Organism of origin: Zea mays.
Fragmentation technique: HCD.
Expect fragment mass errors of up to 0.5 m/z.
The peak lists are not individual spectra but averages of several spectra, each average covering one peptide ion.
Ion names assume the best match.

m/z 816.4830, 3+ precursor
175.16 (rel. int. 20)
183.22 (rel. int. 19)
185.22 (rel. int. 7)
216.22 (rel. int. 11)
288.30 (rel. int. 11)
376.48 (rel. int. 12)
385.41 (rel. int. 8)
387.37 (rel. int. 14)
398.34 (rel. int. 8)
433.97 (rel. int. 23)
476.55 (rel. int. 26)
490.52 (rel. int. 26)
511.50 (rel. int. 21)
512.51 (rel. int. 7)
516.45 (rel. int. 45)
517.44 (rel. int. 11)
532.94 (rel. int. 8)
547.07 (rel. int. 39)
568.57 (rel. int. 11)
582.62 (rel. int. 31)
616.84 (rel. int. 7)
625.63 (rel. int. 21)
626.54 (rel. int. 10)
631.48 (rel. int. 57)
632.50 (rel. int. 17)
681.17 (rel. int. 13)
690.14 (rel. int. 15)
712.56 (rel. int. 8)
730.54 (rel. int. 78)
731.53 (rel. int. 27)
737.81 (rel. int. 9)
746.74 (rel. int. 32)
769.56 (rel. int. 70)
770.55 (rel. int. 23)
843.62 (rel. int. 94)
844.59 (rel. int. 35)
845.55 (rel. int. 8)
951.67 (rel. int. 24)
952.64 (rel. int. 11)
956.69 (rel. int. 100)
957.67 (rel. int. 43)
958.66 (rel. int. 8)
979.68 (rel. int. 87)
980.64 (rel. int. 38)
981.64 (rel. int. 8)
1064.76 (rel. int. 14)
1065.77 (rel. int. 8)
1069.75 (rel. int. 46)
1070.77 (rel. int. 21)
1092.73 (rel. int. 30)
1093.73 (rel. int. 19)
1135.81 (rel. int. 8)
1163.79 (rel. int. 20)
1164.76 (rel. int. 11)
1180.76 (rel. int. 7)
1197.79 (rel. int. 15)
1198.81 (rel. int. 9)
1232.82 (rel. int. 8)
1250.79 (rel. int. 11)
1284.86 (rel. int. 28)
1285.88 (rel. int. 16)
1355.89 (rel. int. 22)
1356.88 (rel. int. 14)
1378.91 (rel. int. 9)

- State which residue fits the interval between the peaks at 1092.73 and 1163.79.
  A gap of 71.06 fits alanine (A), residue mass 71.04.

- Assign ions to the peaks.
  175.16 y1 | 288.30 y2 | 387.37 y3 | 516.45 y4 | 631.48 y5 | 730.54 y6 | 843.62 y7 | 956.69 y8 | 1069.75 y9 | 1197.79 y10 | 1284.86 y11 | 1355.89 y12 | 398.34 b3 | 511.50 b4 | 769.56 b7 | 385.41 b7(2+) | 433.97 b8(2+) | 979.68 b9 | 490.52 b9(2+) | 1092.73 b10 | 547.07 b10(2+) | 1163.79 b11 | 582.62 b11(2+) | 1250.79 b12 | 1378.91 b13 | 690.14 b13(2+) | 746.74 b14(2+) | 1180.76 y10-17 | 1232.82 b12-18 | 616.84 b12-18(2+) | 681.17 b13-18(2+) | 951.67 a9 | 1064.76 a10 | 1135.81 a11 | 512.51 b4+i | 517.44 y4+i | 632.50 y5+i | 731.53 y6+i | 770.55 b7+i | 844.59 y7+i | 957.67 y8+i | 980.64 b9+i | 1070.77 y9+i | 1093.73 b10+i | 1164.76 b11+i | 1198.81 y10+i | 1285.88 y11+i | 1356.88 y12+i

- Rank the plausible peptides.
  RQIINSGPIIASQLLLVDEVIR
Reliability: 99%

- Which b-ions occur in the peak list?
  b3, b4, b7, b8, b9, b10, b11, b12, b13 and b14.

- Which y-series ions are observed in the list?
  y1, y2, y3, y4, y5, y6, y7, y8, y9, y10, y11 and y12.